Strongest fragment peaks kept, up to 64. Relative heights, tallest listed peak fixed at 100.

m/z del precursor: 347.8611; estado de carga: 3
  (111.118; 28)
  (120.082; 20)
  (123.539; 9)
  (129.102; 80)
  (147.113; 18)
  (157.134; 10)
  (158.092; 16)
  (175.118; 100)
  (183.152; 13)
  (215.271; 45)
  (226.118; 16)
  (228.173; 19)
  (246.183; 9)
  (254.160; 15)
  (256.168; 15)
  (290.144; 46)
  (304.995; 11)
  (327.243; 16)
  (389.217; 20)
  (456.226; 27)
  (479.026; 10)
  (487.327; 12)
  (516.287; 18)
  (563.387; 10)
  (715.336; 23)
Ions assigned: y1 (175.118) | y2 (290.144) | y3 (389.217) | y6 (715.336) | b2 (228.173) | b3 (327.243) | y1-NH3 (158.092)
Match: VKVPDNVDR, probability 0.98
Modified residues: none | Chemical formula: C44H76N14O15 | Theoretical neutral mass: 1040.5615 Da | Error: +0.0 ppm | Intensity explained: 40% | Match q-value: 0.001 | From protein: Polyphosphate kinase (ppk, P9WHV9) | Measured neutral mass: 1040.561 Da

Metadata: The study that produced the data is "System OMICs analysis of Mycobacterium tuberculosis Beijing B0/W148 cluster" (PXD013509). The sample derives from Mycobacterium tuberculosis. Protease used: trypsin. Instrument of acquisition: Q Exactive.